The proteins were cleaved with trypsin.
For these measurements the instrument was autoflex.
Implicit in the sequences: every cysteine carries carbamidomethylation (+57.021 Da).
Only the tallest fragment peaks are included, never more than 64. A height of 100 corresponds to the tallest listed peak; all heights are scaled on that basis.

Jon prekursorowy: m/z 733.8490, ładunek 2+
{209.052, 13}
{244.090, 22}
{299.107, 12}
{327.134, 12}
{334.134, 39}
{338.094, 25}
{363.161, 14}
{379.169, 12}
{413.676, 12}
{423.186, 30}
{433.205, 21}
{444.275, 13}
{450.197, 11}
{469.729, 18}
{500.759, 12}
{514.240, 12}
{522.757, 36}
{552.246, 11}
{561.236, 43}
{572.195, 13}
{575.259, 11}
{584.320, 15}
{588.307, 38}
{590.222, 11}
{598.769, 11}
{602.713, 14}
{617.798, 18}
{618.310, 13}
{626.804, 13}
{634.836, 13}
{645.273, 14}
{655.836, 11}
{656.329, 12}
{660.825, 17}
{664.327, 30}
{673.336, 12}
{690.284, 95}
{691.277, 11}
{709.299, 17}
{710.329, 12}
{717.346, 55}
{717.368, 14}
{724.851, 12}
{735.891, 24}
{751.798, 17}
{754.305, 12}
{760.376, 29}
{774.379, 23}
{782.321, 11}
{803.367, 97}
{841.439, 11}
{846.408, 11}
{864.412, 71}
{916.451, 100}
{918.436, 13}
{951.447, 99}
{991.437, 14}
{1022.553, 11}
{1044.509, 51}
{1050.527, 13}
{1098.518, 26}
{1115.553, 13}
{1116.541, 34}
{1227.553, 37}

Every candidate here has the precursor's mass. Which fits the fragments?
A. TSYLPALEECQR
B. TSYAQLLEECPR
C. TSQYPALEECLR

It is B, TSYAQLLEECPR.

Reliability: secure
Identified fragments: {"334.134": "b3-H2O", "423.186": "b4", "450.197": "internal SYAQ", "514.240": "y8-NH3 2+", "522.757": "y8 2+", "664.327": "b6", "690.284": "y5", "760.376": "b7-NH3", "803.367": "y6", "916.451": "y7", "1044.509": "y8", "1098.518": "y9-NH3", "1115.553": "y9"}